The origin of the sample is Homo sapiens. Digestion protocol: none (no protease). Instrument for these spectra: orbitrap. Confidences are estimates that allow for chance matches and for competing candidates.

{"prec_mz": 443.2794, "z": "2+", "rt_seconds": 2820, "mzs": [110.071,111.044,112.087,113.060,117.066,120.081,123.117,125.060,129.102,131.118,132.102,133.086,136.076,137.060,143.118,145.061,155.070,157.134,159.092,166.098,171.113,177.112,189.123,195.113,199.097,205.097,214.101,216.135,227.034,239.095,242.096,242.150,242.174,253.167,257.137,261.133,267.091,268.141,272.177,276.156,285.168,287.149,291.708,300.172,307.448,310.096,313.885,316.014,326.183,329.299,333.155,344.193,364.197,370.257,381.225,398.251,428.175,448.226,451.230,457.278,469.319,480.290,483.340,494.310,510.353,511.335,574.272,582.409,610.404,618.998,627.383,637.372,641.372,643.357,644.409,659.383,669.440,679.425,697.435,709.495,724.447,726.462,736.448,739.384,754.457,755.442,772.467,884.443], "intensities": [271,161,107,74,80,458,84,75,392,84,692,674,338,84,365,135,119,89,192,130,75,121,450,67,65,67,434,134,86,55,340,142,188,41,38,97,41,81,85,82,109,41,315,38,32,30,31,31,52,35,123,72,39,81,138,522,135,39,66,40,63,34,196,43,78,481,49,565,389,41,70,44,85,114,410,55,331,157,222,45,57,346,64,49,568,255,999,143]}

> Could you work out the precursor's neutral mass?
Result 884.544 Da; calc: (m/z − 1.00728) × 2.

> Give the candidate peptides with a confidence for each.
IQRLVSGL
Certainty: 99%
Next best: none close

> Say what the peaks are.
y1 132.102; y2 189.123; y3 276.156; y6 644.409; y7 772.467; b2 242.150; b3 398.251; b4 511.335; b5 610.404; b6 697.435; b7 754.457; y2-H2O 171.113; y6-NH3 627.383; y7-NH3 755.442; b3-NH3 381.225; b4-NH3 494.310; b6-H2O 679.425; b7-H2O 736.448; a3 370.257; a4 483.340; a5 582.409; a6 669.440; a7 726.462; imm R-NH3 112.087

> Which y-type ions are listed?
y1, y2, y3, y6 and y7.

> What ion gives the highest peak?
Identity of m/z 772.467: y7 - the last 7 residues (QRLVSGL), charge 1+.

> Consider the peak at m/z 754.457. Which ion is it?
Identity of m/z 754.457: b7 - the first 7 residues (IQRLVSG), charge 1+.

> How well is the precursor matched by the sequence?
The calculated m/z is 443.2795, so the error is -0.1 ppm.